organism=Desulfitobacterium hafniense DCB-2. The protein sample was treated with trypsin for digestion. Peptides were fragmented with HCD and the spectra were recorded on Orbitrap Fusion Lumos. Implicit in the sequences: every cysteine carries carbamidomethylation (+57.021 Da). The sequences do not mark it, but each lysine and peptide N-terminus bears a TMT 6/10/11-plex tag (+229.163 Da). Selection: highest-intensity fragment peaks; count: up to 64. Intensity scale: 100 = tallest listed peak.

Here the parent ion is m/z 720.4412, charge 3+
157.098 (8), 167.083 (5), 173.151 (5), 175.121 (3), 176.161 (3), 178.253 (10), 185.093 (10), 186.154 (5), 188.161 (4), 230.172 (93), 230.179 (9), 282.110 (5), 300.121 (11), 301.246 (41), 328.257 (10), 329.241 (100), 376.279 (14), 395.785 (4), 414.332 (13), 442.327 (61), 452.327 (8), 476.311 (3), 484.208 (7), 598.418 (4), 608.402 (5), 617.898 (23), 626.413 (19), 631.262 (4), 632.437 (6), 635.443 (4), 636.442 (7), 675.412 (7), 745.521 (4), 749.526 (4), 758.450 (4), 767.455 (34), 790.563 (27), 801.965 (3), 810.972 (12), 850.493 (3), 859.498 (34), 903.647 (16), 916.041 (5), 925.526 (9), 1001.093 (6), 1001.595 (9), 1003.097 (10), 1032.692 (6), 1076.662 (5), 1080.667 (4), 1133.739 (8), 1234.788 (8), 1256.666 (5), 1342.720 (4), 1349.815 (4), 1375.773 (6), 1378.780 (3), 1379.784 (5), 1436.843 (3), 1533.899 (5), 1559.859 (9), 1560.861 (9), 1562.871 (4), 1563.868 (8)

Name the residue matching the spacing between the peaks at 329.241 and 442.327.
Gap: 113.086 | Match: leucine or isoleucine (L/I) | Residue mass: 113.084

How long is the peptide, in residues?
The peptide has 14 residues.

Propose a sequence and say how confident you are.
1. VIPSPSDTTEIGKK, probability 0.99

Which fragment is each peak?
157.098 int PS-CO, 167.083 int PS-H2O, 185.093 int PS, 230.172 whole tag, 282.110 int PSD-H2O, 300.121 int PSD, 301.246 a(1), 329.241 b(1), 376.279 y(1), 395.785 y(3)++, 414.332 a(2), 442.327 b(2), 452.327 y(4)++, 484.208 int PSPSD, 598.418 a(4), 608.402 b(4)-H2O, 617.898 y(7)++, 626.413 b(4), 631.262 int PSDTTE, 675.412 y(8)++, 758.450 y(10)-H2O++, 767.455 y(10)++, 790.563 y(3), 801.965 y(11)-H2O++, 810.972 y(11)++, 850.493 y(12)-H2O++, 859.498 y(12)++, 903.647 y(4), 916.041 y(13)++, 925.526 b(7), 1032.692 y(5), 1133.739 y(6), 1234.788 y(7), 1256.666 b(10), 1349.815 y(8), 1436.843 y(9), 1533.899 y(10)

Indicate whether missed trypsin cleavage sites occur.
Missed sites: 1, after K13.